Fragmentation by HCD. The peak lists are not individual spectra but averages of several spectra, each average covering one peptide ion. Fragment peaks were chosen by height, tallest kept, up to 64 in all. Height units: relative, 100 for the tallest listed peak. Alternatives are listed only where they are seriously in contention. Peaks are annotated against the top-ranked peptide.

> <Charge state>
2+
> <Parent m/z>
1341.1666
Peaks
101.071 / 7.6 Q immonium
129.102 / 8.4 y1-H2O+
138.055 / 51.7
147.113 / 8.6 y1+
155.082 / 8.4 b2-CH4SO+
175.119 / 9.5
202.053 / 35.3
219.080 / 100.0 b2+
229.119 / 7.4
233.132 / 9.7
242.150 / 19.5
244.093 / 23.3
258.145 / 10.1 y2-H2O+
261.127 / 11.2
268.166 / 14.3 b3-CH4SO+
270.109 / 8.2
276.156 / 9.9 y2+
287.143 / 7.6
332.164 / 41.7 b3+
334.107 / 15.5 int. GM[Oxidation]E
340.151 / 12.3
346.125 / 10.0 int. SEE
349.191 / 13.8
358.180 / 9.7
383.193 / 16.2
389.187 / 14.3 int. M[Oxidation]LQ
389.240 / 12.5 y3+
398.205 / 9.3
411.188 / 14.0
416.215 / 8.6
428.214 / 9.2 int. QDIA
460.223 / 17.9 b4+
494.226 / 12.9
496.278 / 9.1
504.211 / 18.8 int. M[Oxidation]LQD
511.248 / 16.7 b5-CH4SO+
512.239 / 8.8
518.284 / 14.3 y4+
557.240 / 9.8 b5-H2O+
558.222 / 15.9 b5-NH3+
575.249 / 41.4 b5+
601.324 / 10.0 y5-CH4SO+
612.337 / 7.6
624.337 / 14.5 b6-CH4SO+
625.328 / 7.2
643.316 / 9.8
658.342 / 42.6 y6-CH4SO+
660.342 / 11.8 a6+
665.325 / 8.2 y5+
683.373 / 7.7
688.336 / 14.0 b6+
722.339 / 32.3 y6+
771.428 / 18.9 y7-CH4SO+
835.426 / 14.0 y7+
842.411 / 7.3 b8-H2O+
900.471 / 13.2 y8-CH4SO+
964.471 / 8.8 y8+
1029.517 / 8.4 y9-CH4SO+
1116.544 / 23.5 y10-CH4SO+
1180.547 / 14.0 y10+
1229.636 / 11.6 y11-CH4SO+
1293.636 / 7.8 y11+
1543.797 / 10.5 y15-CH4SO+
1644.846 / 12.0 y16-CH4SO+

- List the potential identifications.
  AM[Oxidation]LQDIATLTGGTVISEEIGM[Oxidation]ELEK (99%)